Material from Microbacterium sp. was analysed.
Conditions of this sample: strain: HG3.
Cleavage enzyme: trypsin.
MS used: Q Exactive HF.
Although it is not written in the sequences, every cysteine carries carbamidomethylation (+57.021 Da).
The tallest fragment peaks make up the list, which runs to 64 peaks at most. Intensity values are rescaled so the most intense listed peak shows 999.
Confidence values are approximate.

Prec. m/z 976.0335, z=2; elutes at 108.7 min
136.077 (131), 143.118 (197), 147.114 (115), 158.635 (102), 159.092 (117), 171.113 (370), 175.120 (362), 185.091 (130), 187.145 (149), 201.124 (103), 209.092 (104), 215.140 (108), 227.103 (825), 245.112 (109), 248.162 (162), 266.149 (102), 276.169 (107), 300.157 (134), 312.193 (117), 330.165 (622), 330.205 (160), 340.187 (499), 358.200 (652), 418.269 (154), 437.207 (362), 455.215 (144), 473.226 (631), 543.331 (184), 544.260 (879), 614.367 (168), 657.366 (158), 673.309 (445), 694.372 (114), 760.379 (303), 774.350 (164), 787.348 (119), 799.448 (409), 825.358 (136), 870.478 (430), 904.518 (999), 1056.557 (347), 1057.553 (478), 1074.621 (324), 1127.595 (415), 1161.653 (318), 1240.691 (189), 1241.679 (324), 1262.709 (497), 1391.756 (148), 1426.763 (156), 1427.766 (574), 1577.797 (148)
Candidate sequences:
  GIAPSVWLAWAGQAPGLTR [85%]
  GLAPSVWLAWAGQAPGLTR [15%]
Elemental formula: C91H139N25O23
Monoisotopic mass: 1950.0476 Da
Mass error: +2.5 ppm
Matched intensity: 23%
Backbone bonds with an ion: 11 of 18
Observed mass: 1950.052 Da
Interpreted peaks, assuming the first: y1 175.12, y2 276.17, y5 543.33, y6 614.37, y8 799.45, y9 870.48, y10 1056.56, y11 1127.60, y12 1240.69, y13 1426.76, b2 171.11, a2 143.12, imm W 159.09